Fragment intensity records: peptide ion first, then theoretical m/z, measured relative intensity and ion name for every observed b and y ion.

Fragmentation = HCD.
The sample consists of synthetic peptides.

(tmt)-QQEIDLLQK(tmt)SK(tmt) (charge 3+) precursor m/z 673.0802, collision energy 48
358.229 88 b1
376.276 40 y1
410.786 4 y3(2+)
463.308 50 y2
474.816 8 y4(2+)
486.287 46 b2
531.358 5 y5(2+)
587.900 5 y6(2+)
615.330 79 b3
645.413 5 y7(2+)
728.414 17 b4
820.566 7 y3
830.506 4 y10(2+)
843.441 100 b5
948.624 7 y4
956.525 20 b6
1061.708 5 y5
1069.609 7 b7

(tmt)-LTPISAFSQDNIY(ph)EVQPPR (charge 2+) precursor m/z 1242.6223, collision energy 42
175.119 28 y1
272.172 11 y2
343.254 100 b1
369.224 72 y3
444.302 70 b2
497.283 13 y4
541.355 4 b3
596.352 21 y5
654.439 19 b4
725.394 6 y6
741.471 17 b5
812.508 17 b6
959.576 7 b7
968.424 5 y7
1046.608 3 b8
1081.508 5 y8
1195.551 19 y9
1289.694 5 b10
1403.737 4 b11
1525.668 4 y12

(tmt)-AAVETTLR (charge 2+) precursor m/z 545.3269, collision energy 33
175.119 100 y1
288.203 7 y2
301.207 28 b1
372.244 21 b2
389.251 3 y3
471.313 21 b3
490.298 40 y4
600.355 42 b4
619.341 6 y5
701.403 14 b5
718.409 8 y6
789.446 15 y7
802.451 26 b6
915.535 10 b7

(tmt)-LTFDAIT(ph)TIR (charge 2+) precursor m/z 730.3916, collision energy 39
175.119 76 y1
288.203 12 y2
343.254 82 b1
389.251 19 y3
444.302 27 b2
591.370 9 b3
706.397 100 b4
777.434 45 b5
890.518 12 b6

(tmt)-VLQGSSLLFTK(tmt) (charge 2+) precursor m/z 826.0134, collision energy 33
329.239 100 b1
376.276 58 y1
442.323 67 b2
477.323 50 y2
570.381 58 b3
624.392 54 y3
627.403 17 b4
714.435 17 b5
737.476 33 y4
801.467 21 b6
850.560 12 y5
914.551 29 b7
937.592 21 y6
1024.624 12 y7
1027.635 29 b8
1081.646 42 y8
1174.703 21 b9
1209.704 29 y9
1275.751 12 b10
1322.788 42 y10

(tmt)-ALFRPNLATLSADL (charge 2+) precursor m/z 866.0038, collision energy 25
663.908 14 b10(2+)
707.424 14 b11(2+)
742.943 29 b12(2+)
800.456 100 b13(2+)

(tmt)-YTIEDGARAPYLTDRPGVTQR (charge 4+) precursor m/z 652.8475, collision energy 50
175.119 100 y1
303.178 14 y2
329.188 5 y6(2+)
393.234 48 b1
404.225 13 y3
407.238 18 y7(2+)
494.281 63 b2
503.294 7 y4
560.315 29 y5
568.301 19 b8(2+)
571.817 3 y10(2+)
603.819 7 b9(2+)
607.365 27 b3
652.346 5 b10(2+)
653.349 5 y11(2+)
657.368 65 y6
701.875 7 y12(2+)
736.408 23 b4
737.394 14 y13(2+)
813.469 5 y7
851.435 29 b5
898.457 5 b14(2+)
908.456 15 b6
979.493 6 b7

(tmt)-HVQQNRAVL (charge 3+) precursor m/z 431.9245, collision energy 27
132.102 35 y1
184.118 7 b1(2+)
231.170 5 y2
233.652 3 b2(2+)
297.682 46 b3(2+)
361.711 8 b4(2+)
367.229 100 b1
414.738 2 y7(2+)
458.309 6 y4
466.298 48 b2
496.783 19 b6(2+)
532.302 65 b7(2+)
572.352 26 y5
581.836 91 b8(2+)
594.356 14 b3
700.410 65 y6
828.469 17 y7

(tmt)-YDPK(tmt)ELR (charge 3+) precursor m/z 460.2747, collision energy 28
175.119 12 y1
288.203 29 y2
393.234 3 b1
436.282 100 y5(2+)
481.789 10 b4(2+)
493.795 1 y6(2+)
508.260 58 b2
546.310 38 b5(2+)
602.853 8 b6(2+)